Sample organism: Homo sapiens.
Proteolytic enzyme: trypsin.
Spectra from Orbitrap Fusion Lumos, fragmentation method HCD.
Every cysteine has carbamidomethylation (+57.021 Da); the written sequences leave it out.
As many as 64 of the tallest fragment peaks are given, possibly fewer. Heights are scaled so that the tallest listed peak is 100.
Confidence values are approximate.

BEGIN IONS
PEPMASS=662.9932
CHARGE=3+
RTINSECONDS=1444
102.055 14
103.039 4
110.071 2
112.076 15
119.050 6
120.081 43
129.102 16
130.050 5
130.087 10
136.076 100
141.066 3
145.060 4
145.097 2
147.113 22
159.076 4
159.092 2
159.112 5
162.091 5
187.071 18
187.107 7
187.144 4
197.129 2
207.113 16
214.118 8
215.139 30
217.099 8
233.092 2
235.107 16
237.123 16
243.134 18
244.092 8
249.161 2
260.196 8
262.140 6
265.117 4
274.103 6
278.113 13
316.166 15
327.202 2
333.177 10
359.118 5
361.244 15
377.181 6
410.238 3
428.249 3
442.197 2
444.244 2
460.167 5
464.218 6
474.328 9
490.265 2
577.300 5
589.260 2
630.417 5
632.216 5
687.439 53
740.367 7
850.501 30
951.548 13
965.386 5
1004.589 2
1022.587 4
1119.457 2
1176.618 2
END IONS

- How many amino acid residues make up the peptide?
  19 amino acid residues.

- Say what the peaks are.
  y1: 147.11
y2: 260.20
y3: 361.24
y4: 474.33
y5: 630.42
y6: 687.44
y7: 850.50
y8: 951.55
y9: 1022.59
b2: 235.11
b10: 965.39
y1-H2O: 129.10
y1-NH3: 130.09
y11-H2O: 1176.62
b2-H2O: 217.10
b3-H2O: 316.17
b6-H2O: 589.26
b12-H2O: 1119.46
a2: 207.11
SG internal: 145.06
GE-CO internal: 159.08
SV-CO internal: 159.11
GE internal: 187.07
SV internal: 187.11
LT-CO internal: 187.14
LT-H2O internal: 197.13
GK(+27.99) internal: 214.12
LT internal: 215.14
TY-CO internal: 237.12
GEG internal: 244.09
TY internal: 265.12
SGE internal: 274.10
GK(+27.99)L internal: 327.20
GEGD internal: 359.12
YGK(+27.99) internal: 377.18
GK(+27.99)LT internal: 428.25
YGK(+27.99)L internal: 490.27
E immonium: 102.06
F immonium: 120.08
Y immonium: 136.08

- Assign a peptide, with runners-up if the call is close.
  * FSVSGEGEGDATYGK(+27.99)LTLK 0.90

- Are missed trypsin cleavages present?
  No missed cleavages.

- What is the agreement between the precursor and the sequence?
  By calculation the m/z is 662.9933, which means an error of -0.2 ppm.